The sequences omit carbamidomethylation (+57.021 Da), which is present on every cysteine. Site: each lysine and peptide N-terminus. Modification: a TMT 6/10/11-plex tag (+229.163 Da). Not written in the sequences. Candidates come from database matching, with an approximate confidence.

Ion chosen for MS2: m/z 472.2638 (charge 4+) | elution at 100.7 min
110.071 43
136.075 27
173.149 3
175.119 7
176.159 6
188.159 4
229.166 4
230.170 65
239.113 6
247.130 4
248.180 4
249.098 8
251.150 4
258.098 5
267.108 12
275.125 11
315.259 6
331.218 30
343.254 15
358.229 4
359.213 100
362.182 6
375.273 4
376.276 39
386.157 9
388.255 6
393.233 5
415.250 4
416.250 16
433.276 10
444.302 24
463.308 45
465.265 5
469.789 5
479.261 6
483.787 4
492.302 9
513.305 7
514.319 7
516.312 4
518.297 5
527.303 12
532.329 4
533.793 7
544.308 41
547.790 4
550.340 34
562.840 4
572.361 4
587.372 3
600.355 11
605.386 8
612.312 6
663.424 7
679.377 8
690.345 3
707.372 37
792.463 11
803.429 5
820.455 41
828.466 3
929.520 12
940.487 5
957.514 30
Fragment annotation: 376.276 [y1], 463.308 [y2], 550.340 [y3], 663.424 [y4], 792.463 [y5], 929.520 [y6], 465.265 [y6^2+], 533.793 [y7^2+], 416.250 [b1], 544.308 [b2], 707.372 [b3], 820.455 [b4], 957.514 [b5], 479.261 [b5^2+], 547.790 [b6^2+], 612.312 [b7^2+], 532.329 [y3-18], 690.345 [b3-17], 803.429 [b4-17], 940.487 [b5-17], 388.255 [a1], 516.312 [a2], 679.377 [a3], 239.113 [HE-28 internal], 247.130 [HH-28 internal], 249.098 [HE-18 internal], 251.150 [LH internal], 267.108 [HE internal], 275.125 [HH internal], 110.071 [Imm-H], 136.075 [Imm-Y], 230.170 [intact tag]
Proposed peptides: {"WQYLHHELSSK": 0.99}
Mods: only the fixed ones
Calculated mass: 1885.0252 Da
Explained intensity: 63%
Bonds covered: 10 of 10
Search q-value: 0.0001
Order taken from the database: none

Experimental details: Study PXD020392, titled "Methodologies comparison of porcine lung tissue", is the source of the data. Biological source: Sus scrofa domesticus. Experimental condition: material: lung tissue; tmt mix: control and hydrogen sulfide inhalation lung samples; fraction: fraction 4. Protease: trypsin. Which instrument and fragmentation? Orbitrap Fusion Lumos and HCD.